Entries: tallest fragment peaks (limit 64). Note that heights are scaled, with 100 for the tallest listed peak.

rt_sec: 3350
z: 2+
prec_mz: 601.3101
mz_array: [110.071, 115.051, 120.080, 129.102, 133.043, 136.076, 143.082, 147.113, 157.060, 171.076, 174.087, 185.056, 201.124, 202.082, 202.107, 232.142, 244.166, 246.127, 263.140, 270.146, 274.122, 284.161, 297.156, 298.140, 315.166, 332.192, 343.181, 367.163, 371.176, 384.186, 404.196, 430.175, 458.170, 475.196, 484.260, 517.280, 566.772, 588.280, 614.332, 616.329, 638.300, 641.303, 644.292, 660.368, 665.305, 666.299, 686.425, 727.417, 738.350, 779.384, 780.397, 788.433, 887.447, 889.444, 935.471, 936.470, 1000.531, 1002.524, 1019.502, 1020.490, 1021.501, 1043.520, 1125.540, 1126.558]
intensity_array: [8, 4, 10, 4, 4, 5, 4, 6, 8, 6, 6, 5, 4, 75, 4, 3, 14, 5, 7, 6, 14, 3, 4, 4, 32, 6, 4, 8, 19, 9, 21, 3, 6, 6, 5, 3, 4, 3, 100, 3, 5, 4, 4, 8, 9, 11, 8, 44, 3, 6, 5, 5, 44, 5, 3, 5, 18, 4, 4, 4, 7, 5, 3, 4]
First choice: SNLC[Carbamidomethyl]LPIC[Carbamidomethyl]PK
Match confidence: highly likely, 90%
Also possible: nothing close
Modified residues: carbamidomethylation on C4 and carbamidomethylation on C8
Theoretical neutral mass: 1200.5995 Da
Share of listed intensity explained: 67%
Bonds covered: 8 of 9
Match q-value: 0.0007
Residues the ladder does not order: S1-N2
Assigned peaks: y1-H2O+ at 129.102, immonium C(cam) at 133.043, y1+ at 147.113, a2+ at 174.087, b2-NH3+ at 185.056, b2+ at 202.082, y2+ at 244.166, internal-LC[Carbamidomethyl]-CO at 246.127, internal-LC[Carbamidomethyl] at 274.122, b3-H2O+ at 297.156, b3-NH3+ at 298.140, b3+ at 315.166, internal-C[Carbamidomethyl]LP at 371.176, y3+ at 404.196, b4-NH3+ at 458.170, b4+ at 475.196, internal-LC[Carbamidomethyl]LP at 484.260, y4+ at 517.280, b5+ at 588.280, y5+ at 614.332, y6+ at 727.417, y7+ at 887.447, y8+ at 1000.531

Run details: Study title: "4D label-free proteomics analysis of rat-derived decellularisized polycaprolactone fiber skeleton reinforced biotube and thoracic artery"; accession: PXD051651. Sample species: Rattus norvegicus. Sample details: material: decellularized polycaprolactone fiber reinforced biotube. Enzymatic digestion was performed using trypsin. Run on Orbitrap Fusion, fragmented with HCD.